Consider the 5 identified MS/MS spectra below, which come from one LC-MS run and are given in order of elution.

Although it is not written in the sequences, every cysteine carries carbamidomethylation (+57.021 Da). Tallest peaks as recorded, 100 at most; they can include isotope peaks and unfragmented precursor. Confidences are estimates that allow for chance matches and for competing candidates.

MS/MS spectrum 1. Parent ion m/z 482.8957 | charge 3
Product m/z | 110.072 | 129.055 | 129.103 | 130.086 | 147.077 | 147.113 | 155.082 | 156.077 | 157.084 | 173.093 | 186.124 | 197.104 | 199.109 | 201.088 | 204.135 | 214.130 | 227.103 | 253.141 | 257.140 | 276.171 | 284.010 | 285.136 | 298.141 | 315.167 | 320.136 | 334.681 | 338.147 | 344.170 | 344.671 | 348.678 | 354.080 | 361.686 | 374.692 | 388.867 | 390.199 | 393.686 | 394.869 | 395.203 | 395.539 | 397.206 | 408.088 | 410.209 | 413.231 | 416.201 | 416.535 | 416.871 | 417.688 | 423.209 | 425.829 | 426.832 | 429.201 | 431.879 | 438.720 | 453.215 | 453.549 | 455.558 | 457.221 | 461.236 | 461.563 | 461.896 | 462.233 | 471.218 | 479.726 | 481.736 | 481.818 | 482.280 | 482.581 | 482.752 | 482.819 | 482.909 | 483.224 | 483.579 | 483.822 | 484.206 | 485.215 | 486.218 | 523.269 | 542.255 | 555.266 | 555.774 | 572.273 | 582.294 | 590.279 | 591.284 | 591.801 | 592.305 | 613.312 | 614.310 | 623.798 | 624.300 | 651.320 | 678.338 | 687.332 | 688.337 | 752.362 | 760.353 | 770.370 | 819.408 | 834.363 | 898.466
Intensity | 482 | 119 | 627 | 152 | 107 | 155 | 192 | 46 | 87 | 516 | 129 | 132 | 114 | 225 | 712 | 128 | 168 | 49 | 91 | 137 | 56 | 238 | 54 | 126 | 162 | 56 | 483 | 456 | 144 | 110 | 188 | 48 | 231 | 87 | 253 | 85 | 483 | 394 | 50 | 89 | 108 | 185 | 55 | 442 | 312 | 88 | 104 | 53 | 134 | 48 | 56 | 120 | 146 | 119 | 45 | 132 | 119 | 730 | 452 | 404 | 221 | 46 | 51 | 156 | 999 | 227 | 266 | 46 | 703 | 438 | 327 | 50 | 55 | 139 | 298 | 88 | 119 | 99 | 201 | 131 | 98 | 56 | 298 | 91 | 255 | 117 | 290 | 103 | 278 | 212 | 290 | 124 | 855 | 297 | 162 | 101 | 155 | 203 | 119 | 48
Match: AEHFKM(ox)PEAGEGK (0.99)
Modified residues: oxidation on M6
Share of listed intensity explained: 61%
Residues the ladder does not order: A1-E2, G10-E11
Explained peaks: 147.113 (y1+ +K), 204.135 (y2+ +G), 390.199 (y4+ +GE), 461.236 (y5+ +A), 590.279 (y6+ +E), 687.332 (y7+ +P), 344.170 (y7++), 834.363 (y8+ +M(ox)), 417.688 (y8++), 555.266 (y10++ +FK), 623.798 (y11++ +H), 416.201 (y11+++), 201.088 (b2+ +AE), 338.147 (b3+ +H), 485.215 (b4+ +F), 613.312 (b5+ +K), 760.353 (b6+ +M(ox)), 429.201 (b7++ +P), 129.103 (y1-H2O+), 130.086 (y1-NH3+), 186.124 (y2-H2O+), 315.167 (y3-H2O+), 572.273 (y6-H2O+), 770.370 (y8-CH4SO+), 898.466 (y9-CH4SO+), 523.269 (y10-CH4SO++), 591.801 (y11-CH4SO++), 320.136 (b3-H2O+), 173.093 (a2+), 457.221 (a4+), 461.563 (prec-CH4SO+++), 199.109 (internal PE-CO), 227.103 (internal PE), 257.140 (internal HF-CO), 276.171 (internal FK), 285.136 (internal HF), 298.141 (internal PEA), 413.231 (internal HFK), 423.209 (internal FKM(ox)), 484.206 (internal PEAGE), 110.072 (H immonium), 344.671 (y7++ isotope), 416.535 (y11+++ isotope), 416.871 (y11+++ 2nd isotope), 461.896 (prec-CH4SO+++ isotope), 462.233 (prec-CH4SO+++ 2nd isotope), 486.218 (b4+ isotope), 591.284 (y6+ isotope), 592.305 (y11-CH4SO++ isotope), 614.310 (b5+ isotope), 624.300 (y11++ isotope), 688.337 (y7+ isotope)

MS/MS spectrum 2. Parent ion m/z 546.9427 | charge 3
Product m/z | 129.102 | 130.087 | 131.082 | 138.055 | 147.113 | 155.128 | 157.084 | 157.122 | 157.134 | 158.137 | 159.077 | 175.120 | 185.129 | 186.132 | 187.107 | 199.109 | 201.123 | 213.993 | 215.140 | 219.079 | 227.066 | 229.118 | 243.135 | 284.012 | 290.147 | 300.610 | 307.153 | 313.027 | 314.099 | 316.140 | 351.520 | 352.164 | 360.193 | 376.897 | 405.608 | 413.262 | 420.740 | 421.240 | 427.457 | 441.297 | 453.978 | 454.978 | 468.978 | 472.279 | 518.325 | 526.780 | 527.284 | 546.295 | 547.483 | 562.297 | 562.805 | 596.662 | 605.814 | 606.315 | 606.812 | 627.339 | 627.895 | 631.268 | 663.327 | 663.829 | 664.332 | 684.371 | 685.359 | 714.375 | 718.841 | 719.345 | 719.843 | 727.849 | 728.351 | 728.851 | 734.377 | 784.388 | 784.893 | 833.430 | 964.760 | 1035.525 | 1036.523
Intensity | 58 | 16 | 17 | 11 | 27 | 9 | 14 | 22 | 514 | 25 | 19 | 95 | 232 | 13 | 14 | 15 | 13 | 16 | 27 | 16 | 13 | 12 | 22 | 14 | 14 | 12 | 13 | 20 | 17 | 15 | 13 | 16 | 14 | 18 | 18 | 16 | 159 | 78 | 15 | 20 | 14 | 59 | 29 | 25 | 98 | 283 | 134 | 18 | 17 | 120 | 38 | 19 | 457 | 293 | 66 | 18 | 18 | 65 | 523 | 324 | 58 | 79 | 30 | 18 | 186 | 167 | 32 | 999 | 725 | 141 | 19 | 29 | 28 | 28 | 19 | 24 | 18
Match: ALQ(deam)DSAPDRPSPVER (0.99)
Modified residues: deamidation on Q3
Share of listed intensity explained: 86%
Residues the ladder does not order: P7-D8, P10-E14
Explained peaks: 175.120 (y1+ +R), 684.371 (y6+), 420.740 (y7++ +R), 526.780 (y9++ +PD), 562.297 (y10++ +A), 605.814 (y11++ +S), 663.327 (y12++ +D), 727.849 (y13++ +Q(deam)), 784.388 (y14++ +L), 185.129 (b2+ +AL), 1035.525 (y9-NH3+), 718.841 (y13-H2O++), 157.134 (a2+), 131.082 (internal SA-CO), 159.077 (internal SA), 201.123 (internal VE-CO), 215.140 (internal LQ(deam)-CO), 229.118 (internal VE), 243.135 (internal LQ(deam)), 158.137 (a2+ isotope), 186.132 (b2+ isotope), 421.240 (y7++ isotope), 527.284 (y9++ isotope), 606.315 (y11++ isotope), 606.812 (y11++ 2nd isotope), 663.829 (y12++ isotope), 664.332 (y12++ 2nd isotope), 719.345 (y13-H2O++ isotope), 719.843 (y13-H2O++ 2nd isotope), 728.351 (y13++ isotope), 728.851 (y13++ 2nd isotope), 784.893 (y14++ isotope), 1036.523 (y9-NH3+ isotope)

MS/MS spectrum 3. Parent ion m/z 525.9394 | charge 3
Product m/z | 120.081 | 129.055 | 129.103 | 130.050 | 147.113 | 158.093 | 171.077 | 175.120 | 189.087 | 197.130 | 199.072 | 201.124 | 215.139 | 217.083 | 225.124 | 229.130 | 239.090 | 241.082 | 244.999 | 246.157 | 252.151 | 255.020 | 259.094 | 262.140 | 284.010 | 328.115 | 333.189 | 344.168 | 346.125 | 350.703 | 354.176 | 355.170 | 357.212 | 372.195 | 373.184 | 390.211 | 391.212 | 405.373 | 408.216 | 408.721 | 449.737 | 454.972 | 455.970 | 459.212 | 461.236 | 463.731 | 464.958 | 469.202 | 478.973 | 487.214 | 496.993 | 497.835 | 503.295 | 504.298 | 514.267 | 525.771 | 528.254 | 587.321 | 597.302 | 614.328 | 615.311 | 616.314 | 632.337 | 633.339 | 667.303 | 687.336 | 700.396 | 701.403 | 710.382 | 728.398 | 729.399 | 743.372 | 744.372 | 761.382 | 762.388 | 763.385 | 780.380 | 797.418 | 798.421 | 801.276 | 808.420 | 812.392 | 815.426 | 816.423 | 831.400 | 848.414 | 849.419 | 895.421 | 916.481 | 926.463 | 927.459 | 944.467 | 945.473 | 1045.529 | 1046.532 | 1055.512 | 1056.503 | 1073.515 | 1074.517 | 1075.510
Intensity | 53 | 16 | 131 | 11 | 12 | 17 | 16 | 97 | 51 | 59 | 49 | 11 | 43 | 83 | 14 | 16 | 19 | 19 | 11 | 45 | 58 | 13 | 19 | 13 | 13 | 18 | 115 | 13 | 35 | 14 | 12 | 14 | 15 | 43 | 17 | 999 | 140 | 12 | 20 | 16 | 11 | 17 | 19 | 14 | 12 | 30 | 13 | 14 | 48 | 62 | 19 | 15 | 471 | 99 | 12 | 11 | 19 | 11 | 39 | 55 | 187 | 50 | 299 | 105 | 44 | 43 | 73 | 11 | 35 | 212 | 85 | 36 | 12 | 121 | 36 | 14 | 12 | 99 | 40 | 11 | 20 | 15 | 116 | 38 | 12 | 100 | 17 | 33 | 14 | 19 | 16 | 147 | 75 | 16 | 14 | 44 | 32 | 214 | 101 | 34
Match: KLN(deam)SGGGLSEELGSAR (0.99)
Modified residues: deamidation on N3
Share of listed intensity explained: 83%
Residues the ladder does not order: K1-N3, S4-G7
Explained peaks: 175.120 (y1+ +R), 246.157 (y2+ +A), 333.189 (y3+ +S), 390.211 (y4+ +G), 503.295 (y5+ +L), 252.151 (y5++), 632.337 (y6+ +E), 761.382 (y7+ +E), 848.414 (y8+ +S), 357.212 (b3+ +KLN(deam)), 615.311 (b7+), 728.398 (b8+ +L), 815.426 (b9+ +S), 408.216 (b9++), 944.467 (b10+ +E), 1073.515 (b11+ +E), 158.093 (y1-NH3+), 229.130 (y2-NH3+), 372.195 (y4-H2O+), 373.184 (y4-NH3+), 614.328 (y6-H2O+), 743.372 (y7-H2O+), 597.302 (b7-H2O+), 710.382 (b8-H2O+), 797.418 (b9-H2O+), 926.463 (b10-H2O+), 463.731 (b10-H2O++), 1055.512 (b11-H2O+), 528.254 (b11-H2O++), 700.396 (a8+), 916.481 (a10+), 189.087 (internal SE-CO), 199.072 (internal SE-H2O), 201.124 (internal LS), 217.083 (internal SE), 241.082 (internal EE-H2O), 259.094 (internal EE), 328.115 (internal SEE-H2O), 346.125 (internal SEE), 459.212 (internal LSEE), 391.212 (y4+ isotope), 408.721 (b9++ isotope), 504.298 (y5+ isotope), 616.314 (b7+ isotope), 633.339 (y6+ isotope), 701.403 (a8+ isotope), 729.399 (b8+ isotope), 744.372 (y7-H2O+ isotope), 762.388 (y7+ isotope), 763.385 (y7+ 2nd isotope), 798.421 (b9-H2O+ isotope), 816.423 (b9+ isotope), 849.419 (y8+ isotope), 927.459 (b10-H2O+ isotope), 945.473 (b10+ isotope), 1074.517 (b11+ isotope)

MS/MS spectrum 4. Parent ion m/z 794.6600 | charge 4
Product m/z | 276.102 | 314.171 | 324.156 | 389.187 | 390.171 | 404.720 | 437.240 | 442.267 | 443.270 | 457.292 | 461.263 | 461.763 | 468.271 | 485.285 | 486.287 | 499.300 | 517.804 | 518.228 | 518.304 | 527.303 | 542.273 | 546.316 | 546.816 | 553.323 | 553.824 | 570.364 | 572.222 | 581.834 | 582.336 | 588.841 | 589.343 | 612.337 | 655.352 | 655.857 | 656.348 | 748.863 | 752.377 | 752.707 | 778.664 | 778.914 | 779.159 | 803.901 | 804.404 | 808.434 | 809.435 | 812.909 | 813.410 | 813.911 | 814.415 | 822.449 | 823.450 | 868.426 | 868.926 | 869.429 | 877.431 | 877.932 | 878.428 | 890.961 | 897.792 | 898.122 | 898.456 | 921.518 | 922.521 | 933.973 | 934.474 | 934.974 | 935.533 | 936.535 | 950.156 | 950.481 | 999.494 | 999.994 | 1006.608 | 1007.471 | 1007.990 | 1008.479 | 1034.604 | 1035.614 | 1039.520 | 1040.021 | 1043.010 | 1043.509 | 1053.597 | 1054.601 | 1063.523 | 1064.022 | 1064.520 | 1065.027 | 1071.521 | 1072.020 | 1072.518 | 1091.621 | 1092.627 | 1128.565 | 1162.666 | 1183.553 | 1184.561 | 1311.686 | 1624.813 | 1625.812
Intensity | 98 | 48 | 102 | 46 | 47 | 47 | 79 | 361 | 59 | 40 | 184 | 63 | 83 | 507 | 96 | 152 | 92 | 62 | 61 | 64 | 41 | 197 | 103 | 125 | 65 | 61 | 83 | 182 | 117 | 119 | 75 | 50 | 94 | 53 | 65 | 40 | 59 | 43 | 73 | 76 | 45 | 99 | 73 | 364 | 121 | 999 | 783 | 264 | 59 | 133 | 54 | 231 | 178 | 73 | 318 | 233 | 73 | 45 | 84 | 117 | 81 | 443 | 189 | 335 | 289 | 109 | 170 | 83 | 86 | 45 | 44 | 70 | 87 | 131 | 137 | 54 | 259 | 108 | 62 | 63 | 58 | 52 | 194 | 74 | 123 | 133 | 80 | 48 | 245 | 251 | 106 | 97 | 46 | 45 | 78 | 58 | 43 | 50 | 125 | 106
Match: RSLQPPELIGAM(ox)LEPTDEEPKEEKPPTK (0.99)
Modified residues: oxidation on M12
Share of listed intensity explained: 82%
Residues the ladder does not order: R1-Q4, P5-E7, P15-D17, P20-E23, P25-K28
Explained peaks: 442.267 (y4+), 570.364 (y5+ +K), 1053.597 (y9+), 527.303 (y9++), 1311.686 (y11+ +EE), 1624.813 (y14+ +PTD), 812.909 (y14++), 542.273 (y14+++), 877.431 (y15++ +E), 933.973 (y16++ +L), 1043.010 (y18++ +AM(ox)), 1071.521 (y19++ +G), 752.377 (y20+++ +I), 897.792 (y24+++), 485.285 (b4+), 808.434 (b7+ +PPE), 404.720 (b7++), 921.518 (b8+ +L), 461.263 (b8++), 1034.604 (b9+ +I), 517.804 (b9++), 1091.621 (b10+ +G), 546.316 (b10++), 1162.666 (b11+ +A), 581.834 (b11++), 655.352 (b12++ +M(ox)), 803.901 (y14-H2O++), 868.426 (y15-H2O++), 1039.520 (y19-CH4SO++), 457.292 (a4+), 1006.608 (a9+), 778.664 (prec-CH4SO++++), 276.102 (internal GAM(ox)), 324.156 (internal PPE), 389.187 (internal IGAM(ox)), 390.171 (internal M(ox)LE), 437.240 (internal PPEL), 572.222 (internal PTDEE), 612.337 (internal PKEEK), 443.270 (y4+ isotope), 461.763 (b8++ isotope), 486.287 (b4+ isotope), 518.304 (b9++ isotope), 546.816 (b10++ isotope), 582.336 (b11++ isotope), 655.857 (b12++ isotope), 752.707 (y20+++ isotope), 778.914 (prec-CH4SO++++ isotope), 779.159 (prec-CH4SO++++ 2nd isotope), 804.404 (y14-H2O++ isotope), 809.435 (b7+ isotope), 813.410 (y14++ isotope), 813.911 (y14++ 2nd isotope), 814.415 (y14++ 3rd isotope), 868.926 (y15-H2O++ isotope), 869.429 (y15-H2O++ 2nd isotope), 877.932 (y15++ isotope), 878.428 (y15++ 2nd isotope), 898.122 (y24+++ isotope), 898.456 (y24+++ 2nd isotope), 922.521 (b8+ isotope), 934.474 (y16++ isotope), 934.974 (y16++ 2nd isotope), 1035.614 (b9+ isotope), 1040.021 (y19-CH4SO++ isotope), 1043.509 (y18++ isotope), 1054.601 (y9+ isotope), 1072.020 (y19++ isotope), 1072.518 (y19++ 2nd isotope), 1092.627 (b10+ isotope), 1625.812 (y14+ isotope)

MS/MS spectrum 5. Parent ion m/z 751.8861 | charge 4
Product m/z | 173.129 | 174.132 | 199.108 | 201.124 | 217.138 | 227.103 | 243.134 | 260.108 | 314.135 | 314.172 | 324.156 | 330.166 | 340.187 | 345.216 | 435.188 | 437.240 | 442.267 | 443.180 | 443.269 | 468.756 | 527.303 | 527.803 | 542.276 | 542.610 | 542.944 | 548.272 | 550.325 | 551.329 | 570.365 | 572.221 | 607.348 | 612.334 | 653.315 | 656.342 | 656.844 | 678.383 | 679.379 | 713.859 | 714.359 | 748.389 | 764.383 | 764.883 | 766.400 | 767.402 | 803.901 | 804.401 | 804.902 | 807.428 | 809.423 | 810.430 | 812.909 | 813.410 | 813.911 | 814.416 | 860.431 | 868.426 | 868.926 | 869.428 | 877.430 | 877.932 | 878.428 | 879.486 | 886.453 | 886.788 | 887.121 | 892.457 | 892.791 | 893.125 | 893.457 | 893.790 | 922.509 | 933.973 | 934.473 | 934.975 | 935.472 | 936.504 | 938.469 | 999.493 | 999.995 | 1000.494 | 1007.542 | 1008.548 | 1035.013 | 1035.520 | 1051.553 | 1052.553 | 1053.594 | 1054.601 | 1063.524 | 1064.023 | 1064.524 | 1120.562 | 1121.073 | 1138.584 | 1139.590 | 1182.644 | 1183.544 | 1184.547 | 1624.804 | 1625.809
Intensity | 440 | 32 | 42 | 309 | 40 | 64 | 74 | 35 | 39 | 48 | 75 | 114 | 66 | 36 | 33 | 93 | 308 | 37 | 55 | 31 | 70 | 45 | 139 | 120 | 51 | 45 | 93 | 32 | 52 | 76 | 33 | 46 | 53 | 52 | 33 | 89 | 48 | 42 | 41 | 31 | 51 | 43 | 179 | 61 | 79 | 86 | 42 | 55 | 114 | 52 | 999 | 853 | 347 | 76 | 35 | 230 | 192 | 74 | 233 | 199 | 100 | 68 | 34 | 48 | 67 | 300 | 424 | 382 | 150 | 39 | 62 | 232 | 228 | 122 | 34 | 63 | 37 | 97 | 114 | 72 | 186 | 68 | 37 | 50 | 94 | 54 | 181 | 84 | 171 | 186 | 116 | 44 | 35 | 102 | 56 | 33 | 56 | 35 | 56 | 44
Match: SLQ(deam)PPELIGAMLEPTDEEPKEEKPPTK (0.99)
Modified residues: deamidation on Q3
Share of listed intensity explained: 90%
Residues the ladder does not order: S1-L2, P4-E6, P19-E22, P25-K27
Explained peaks: 345.216 (y3+ +PTK), 442.267 (y4+ +P), 570.365 (y5+ +K), 1053.594 (y9+), 527.303 (y9++), 1182.644 (y10+ +E), 656.342 (y11++ +E), 713.859 (y12++ +D), 764.383 (y13++ +T), 1624.804 (y14+ +P), 812.909 (y14++), 542.276 (y14+++), 877.430 (y15++ +E), 933.973 (y16++ +L), 999.493 (y17++ +M), 1035.013 (y18++ +A), 1063.524 (y19++ +G), 892.457 (y24+++), 201.124 (b2+ +SL), 330.166 (b3+ +Q(deam)), 653.315 (b6+ +PPE), 766.400 (b7+ +L), 879.486 (b8+ +I), 936.504 (b9+ +G), 1007.542 (b10+ +A), 1138.584 (b11+ +M), 803.901 (y14-H2O++), 804.401 (y14-NH3++), 868.426 (y15-H2O++), 748.389 (b7-H2O+), 173.129 (a2+), 199.108 (internal PT), 227.103 (internal Q(deam)P), 243.134 (internal LQ(deam)), 260.108 (internal GAM), 314.135 (internal PTD), 324.156 (internal Q(deam)PP), 340.187 (internal LQ(deam)P), 437.240 (internal LQ(deam)PP), 443.180 (internal EPTD), 550.325 (internal PPELI), 572.221 (internal PTDEE), 607.348 (internal PPELIG), 612.334 (internal PKEEK), 174.132 (a2+ isotope), 443.269 (y4+ isotope), 527.803 (y9++ isotope), 542.610 (y14+++ isotope), 542.944 (y14+++ 2nd isotope), 551.329 (internal PPELI isotope), 656.844 (y11++ isotope), 714.359 (y12++ isotope), 764.883 (y13++ isotope), 767.402 (b7+ isotope), 804.902 (y14-NH3++ isotope), 813.410 (y14++ isotope), 813.911 (y14++ 2nd isotope), 814.416 (y14++ 3rd isotope), 868.926 (y15-H2O++ isotope), 869.428 (y15-H2O++ 2nd isotope), 877.932 (y15++ isotope), 878.428 (y15++ 2nd isotope), 892.791 (y24+++ isotope), 893.125 (y24+++ 2nd isotope), 893.457 (y24+++ 3rd isotope), 934.473 (y16++ isotope), 934.975 (y16++ 2nd isotope), 935.472 (y16++ 3rd isotope), 999.995 (y17++ isotope), 1000.494 (y17++ 2nd isotope), 1008.548 (b10+ isotope), 1035.520 (y18++ isotope), 1054.601 (y9+ isotope), 1064.023 (y19++ isotope), 1064.524 (y19++ 2nd isotope), 1139.590 (b11+ isotope), 1625.809 (y14+ isotope)

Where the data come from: The sample originates from Homo sapiens. The peptides come from proteins digested with trypsin. The peptide ions were fragmented by HCD.